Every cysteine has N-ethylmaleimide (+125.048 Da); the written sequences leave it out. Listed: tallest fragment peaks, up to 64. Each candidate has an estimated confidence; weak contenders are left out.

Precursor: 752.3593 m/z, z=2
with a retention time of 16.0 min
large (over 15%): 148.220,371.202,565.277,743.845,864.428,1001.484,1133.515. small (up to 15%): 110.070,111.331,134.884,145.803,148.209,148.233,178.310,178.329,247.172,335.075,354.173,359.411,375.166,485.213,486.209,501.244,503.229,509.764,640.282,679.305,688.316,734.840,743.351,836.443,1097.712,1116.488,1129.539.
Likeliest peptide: RVDPNGPQHQCK
P(correct): 0.90
Formula: C62H98N22O20S
Precursor mass error: -0.5 ppm
Share of listed intensity explained: 71%
Backbone bonds with an ion: 5 of 11
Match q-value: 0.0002
Assigned peaks: 375.166 (y2) | 503.229 (y3) | 640.282 (y4) | 1133.515 (y9) | 371.202 (b3) | 864.428 (b8) | 1001.484 (b9) | 501.244 (b9(2+)) | 1129.539 (b10) | 565.277 (b10(2+)) | 679.305 (b11(2+)) | 485.213 (y3-H2O) | 486.209 (y3-NH3) | 1116.488 (y9-NH3) | 354.173 (b3-NH3) | 743.351 (prec-H2O(2+)) | 743.845 (prec-NH3(2+)) | 110.070 (Imm-H)

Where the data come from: The study's record names Yarrowia lipolytica and Rhodotorula toruloides. Recorded for this sample: strain: IFO0880; material: cells; method: label-free data-dependent acquisition, Orbitrap Fusion Lumos. Enzymatic digestion was performed using trypsin. Fragmentation was carried out by HCD.